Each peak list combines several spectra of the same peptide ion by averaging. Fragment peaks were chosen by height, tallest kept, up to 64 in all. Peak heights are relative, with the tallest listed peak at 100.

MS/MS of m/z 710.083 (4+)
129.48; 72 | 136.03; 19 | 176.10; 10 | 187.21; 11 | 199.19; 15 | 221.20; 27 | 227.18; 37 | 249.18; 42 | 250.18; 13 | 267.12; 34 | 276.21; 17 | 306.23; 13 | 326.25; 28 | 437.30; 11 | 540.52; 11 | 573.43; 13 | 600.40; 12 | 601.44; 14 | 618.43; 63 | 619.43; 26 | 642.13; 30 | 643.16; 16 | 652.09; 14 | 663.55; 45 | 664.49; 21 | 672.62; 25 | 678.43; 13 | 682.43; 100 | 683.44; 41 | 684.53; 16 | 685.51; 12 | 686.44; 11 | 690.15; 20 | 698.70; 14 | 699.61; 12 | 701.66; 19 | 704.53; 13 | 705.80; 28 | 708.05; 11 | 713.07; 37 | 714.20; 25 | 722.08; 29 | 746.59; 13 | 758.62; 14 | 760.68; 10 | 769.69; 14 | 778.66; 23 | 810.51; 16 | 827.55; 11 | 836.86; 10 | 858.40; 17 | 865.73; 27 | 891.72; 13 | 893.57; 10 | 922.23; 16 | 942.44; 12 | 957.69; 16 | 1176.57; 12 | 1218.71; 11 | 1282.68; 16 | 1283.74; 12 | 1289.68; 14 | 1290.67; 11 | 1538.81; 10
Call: EHGMYNIDHMDVLPEVFKPGFM[+15.9949]SK, probability 90%
Modifications: oxidation on M22; Formula: C127H189N31O37S3; Theoretical neutral mass: 2836.3023 Da; Matched intensity: 47%; Cleavages seen: 9 of 23
Explained peaks: imm. Y at 136.03, b2-18 at 249.18, b2 at 267.12, b3-18 at 306.23, b4-18 at 437.30, b5-18 at 600.40, b5 at 618.43, b5 iso1 at 619.43, y11(2+) at 642.13, b11(2+) at 672.62, y6 at 682.43, y6 iso1 at 683.44, y12(2+) at 698.70, prec-18(4+) at 705.80, b12-18(2+) at 713.07, b12(2+) at 722.08, b13(2+) at 778.66, y7 at 810.51, b15(2+) at 891.72, b8-18 at 942.44, y8 at 957.69, y11 at 1282.68, y11 iso1 at 1283.74

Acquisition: Sample organism: Zea mays. Frag. method: HCD. Low-resolution MS/MS; allow 0.5 m/z on fragment masses.